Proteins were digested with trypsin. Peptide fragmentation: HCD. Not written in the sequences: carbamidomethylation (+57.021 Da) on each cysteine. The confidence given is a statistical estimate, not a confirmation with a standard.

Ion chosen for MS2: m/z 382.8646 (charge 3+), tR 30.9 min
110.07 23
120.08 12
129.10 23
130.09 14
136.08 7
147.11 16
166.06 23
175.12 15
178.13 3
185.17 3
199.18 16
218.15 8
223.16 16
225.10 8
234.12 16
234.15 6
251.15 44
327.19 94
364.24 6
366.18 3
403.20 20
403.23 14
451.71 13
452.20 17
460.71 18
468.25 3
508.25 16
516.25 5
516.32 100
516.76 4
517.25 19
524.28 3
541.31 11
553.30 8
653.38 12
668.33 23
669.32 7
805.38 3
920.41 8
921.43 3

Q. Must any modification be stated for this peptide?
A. Yes. What should be reported: deamidation on N3.

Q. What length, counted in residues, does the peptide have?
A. It has 10 residues.

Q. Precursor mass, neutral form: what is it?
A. Take the m/z, subtract 1.00728, multiply what remains by 3, and you get 1145.572 Da.

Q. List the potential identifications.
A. ILN(deam)HDTSFAK
Confidence in the match: high

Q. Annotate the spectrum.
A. immonium H = 110.07; immonium F = 120.08; y1-H2O = 129.10; y1-NH3 = 130.09; y1 = 147.11; a2 = 199.18; y2 = 218.15; internal LN(deam)H = 366.18; y7++ = 403.20; y8-H2O++ = 451.71; y8-NH3++ = 452.20; y8++ = 460.71; y9-H2O++ = 508.25; y9++ = 517.25; y5 = 553.30; y6 = 668.33; y7 = 805.38; y8 = 920.41

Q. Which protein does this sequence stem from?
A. Serine/threonine-protein kinase Nek2 (NEK2, P51955), residues 165 to 174.

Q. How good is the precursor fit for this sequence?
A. Computed m/z 382.8645, giving +0.2 ppm error.

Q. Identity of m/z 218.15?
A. m/z 218.15 is identified as y2, representing the last 2 residues (AK), charge 1+.